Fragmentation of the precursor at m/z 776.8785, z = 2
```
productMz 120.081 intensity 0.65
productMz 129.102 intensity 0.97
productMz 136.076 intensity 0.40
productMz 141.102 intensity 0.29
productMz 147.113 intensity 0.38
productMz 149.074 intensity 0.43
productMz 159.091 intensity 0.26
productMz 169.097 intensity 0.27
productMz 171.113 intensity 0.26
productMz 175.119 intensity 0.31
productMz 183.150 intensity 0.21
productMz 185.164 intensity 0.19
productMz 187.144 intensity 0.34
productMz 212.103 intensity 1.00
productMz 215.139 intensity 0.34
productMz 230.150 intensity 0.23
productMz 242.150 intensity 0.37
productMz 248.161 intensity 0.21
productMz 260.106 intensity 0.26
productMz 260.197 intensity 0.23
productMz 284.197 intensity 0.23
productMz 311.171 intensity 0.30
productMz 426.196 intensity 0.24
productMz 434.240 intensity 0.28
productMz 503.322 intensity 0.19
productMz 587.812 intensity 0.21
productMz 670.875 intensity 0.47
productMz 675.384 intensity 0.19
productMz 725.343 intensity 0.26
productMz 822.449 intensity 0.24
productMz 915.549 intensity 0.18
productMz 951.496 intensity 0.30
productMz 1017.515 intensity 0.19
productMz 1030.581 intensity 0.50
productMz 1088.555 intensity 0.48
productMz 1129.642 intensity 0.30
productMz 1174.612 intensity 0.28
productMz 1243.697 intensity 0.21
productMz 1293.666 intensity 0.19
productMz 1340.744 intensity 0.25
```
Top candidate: MQDNLEFLQWTK [near certain]
Modified residues: none; Matched intensity: 30%; Backbone bonds with an ion: 7 of 11; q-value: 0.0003; Order not shown by the fragments: M1-Q2, D3-L5, L8-Q9
Peaks accounted for: 129.102 is y1-H2O | 120.081 is Imm-F | 147.113 is y1 | 951.496 is y7 | 434.240 is y3 | 260.106 is b2 | 159.091 is Imm-W | 822.449 is y6 | 230.150 is y2-H2O | 248.161 is y2 | 675.384 is y5

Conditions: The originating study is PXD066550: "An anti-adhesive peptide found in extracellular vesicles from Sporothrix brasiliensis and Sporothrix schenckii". This sample is of Sporothrix sp. origin. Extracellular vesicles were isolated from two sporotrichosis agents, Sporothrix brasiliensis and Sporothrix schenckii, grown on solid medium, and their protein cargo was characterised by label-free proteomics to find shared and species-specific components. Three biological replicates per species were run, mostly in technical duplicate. The protease used was trypsin. Run on Orbitrap Exploris 480, fragmented with HCD.